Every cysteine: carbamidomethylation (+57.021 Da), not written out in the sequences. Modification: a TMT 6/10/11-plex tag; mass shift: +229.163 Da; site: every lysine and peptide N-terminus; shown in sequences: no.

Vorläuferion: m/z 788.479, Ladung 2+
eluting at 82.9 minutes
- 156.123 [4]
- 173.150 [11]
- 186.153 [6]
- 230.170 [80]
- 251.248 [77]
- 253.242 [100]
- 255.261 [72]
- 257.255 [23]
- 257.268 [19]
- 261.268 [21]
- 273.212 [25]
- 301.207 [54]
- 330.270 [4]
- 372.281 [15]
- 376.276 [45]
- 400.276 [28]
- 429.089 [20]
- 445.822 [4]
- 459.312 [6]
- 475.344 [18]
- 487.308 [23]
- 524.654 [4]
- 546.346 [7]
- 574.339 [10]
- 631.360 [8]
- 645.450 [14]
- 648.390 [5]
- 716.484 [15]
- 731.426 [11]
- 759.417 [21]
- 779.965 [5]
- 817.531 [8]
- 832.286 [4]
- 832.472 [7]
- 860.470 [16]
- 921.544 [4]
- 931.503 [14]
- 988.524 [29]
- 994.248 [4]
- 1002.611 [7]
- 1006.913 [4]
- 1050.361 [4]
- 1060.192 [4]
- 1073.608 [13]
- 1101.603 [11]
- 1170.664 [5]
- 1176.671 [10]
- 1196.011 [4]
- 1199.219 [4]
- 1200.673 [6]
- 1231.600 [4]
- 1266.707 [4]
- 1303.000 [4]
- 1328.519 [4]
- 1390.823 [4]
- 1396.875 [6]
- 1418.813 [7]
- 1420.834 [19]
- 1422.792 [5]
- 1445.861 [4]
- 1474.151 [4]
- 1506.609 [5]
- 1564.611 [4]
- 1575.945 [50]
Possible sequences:
1. AVSSGQTAGLVK	99%
Theoretical neutral mass: 1574.9398 Da
Explained intensity: 54%
Bonds covered: 11 of 11
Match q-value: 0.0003
Protein match: Inter-alpha-trypsin inhibitor heavy chain H3 (A0A3Q2E4T2)
Organism: Cyprinodon variegatus
Observed mass: 1574.943 Da
Order taken from the database: none
Peak identities:
| m/z | ion |
|---|---|
| 230.170 | tag ion |
| 301.207 | b1 |
| 1575.945 | p |
| 376.276 | y1 |
| 988.524 | b9 |
| 400.276 | b2 |
| 273.212 | a1 |
| 487.308 | b3 |
| 759.417 | b6 |
| 475.344 | y2 |
| 860.470 | b7 |
| 372.281 | a2 |
| 716.484 | y5 |
| 931.503 | b8 |
| 645.450 | y4 |
| 1073.608 | a10 |
| 1101.603 | b10 |
| 731.426 | a6 |
| 574.339 | b4 |
| 1176.671 | y10 |
| 631.360 | b5 |
| 817.531 | y6 |
| 1002.611 | y8 |
| 546.346 | a4 |
| 832.472 | a7 |
| 1200.673 | b11 |
| 459.312 | a3 |
| 779.965 | p-17(2+) |

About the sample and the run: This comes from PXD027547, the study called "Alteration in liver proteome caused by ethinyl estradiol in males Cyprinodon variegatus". Sample from Cyprinodon variegatus. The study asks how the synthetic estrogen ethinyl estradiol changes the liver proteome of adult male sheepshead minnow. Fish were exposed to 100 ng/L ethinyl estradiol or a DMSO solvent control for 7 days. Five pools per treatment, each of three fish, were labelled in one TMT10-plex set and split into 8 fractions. Conditions of this sample: run type: fraction series; material: liver; sex: male; TMT mix: 5 ethinyl estradiol 100 ng/L pools and 5 solvent control (DMSO) pools; time: 7 days exposure. The enzyme used for digestion was trypsin. Spectrometer: LTQ Orbitrap Elite.